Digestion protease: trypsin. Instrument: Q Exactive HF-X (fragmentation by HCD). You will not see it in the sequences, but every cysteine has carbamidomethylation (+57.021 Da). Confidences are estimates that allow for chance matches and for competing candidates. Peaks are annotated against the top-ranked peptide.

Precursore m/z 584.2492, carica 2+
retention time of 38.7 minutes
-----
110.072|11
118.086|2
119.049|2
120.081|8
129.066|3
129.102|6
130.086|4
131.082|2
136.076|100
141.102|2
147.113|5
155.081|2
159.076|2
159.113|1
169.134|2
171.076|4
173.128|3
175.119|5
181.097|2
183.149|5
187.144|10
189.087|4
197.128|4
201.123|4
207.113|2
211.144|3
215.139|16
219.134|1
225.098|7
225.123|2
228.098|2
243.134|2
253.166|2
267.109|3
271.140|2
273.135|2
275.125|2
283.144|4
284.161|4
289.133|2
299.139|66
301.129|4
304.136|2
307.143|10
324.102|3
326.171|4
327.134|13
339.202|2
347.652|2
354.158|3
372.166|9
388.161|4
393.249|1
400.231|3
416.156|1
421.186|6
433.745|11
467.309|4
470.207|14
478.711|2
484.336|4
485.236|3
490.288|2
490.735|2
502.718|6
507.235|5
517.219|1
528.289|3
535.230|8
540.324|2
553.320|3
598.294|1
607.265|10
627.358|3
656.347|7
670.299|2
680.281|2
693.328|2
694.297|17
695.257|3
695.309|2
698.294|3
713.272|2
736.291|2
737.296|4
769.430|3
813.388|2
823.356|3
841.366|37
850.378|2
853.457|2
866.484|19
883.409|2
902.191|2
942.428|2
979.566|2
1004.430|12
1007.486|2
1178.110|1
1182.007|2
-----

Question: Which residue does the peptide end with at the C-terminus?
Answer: Residue: lysine (K).

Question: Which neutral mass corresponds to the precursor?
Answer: (m/z − 1.00728) × 2 = 1166.484 Da.

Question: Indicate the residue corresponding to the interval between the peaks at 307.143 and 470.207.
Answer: It works out to 163.064, which fits tyrosine (Y) (residue mass 163.063).

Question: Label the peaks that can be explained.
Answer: {"110.072": "imm H", "120.081": "imm F", "129.102": "y(1)-H2O", "130.086": "y(1)-NH3", "136.076": "imm Y", "147.113": "y(1)", "225.098": "SH internal", "273.135": "HY-CO internal", "289.133": "y(2)-H2O", "299.139": "a(2)", "301.129": "HY internal", "304.136": "y(4)++", "307.143": "y(2)", "324.102": "YC internal", "327.134": "b(2)", "347.652": "y(5)++", "354.158": "FSH-H2O internal", "372.166": "FSH internal", "388.161": "SHY internal", "421.186": "y(6)++", "470.207": "y(3)", "502.718": "y(7)++", "535.230": "YFSH internal", "607.265": "y(4)", "670.299": "a(5)", "680.281": "b(5)-H2O", "694.297": "y(5)", "698.294": "b(5)", "823.356": "y(6)-H2O", "841.366": "y(6)", "1004.430": "y(7)"}

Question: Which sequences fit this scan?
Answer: YYFSHYCK
Certainty: 99%
Probable second peptide in the scan: STLPLQQPQR/2 at m/z 584.33, with y(1) 175.119, b(2) 189.087, y(3) 400.231, y(4) 528.289, y(5) 656.347, y(6) 769.430, y(7) 866.484, y(8) 979.566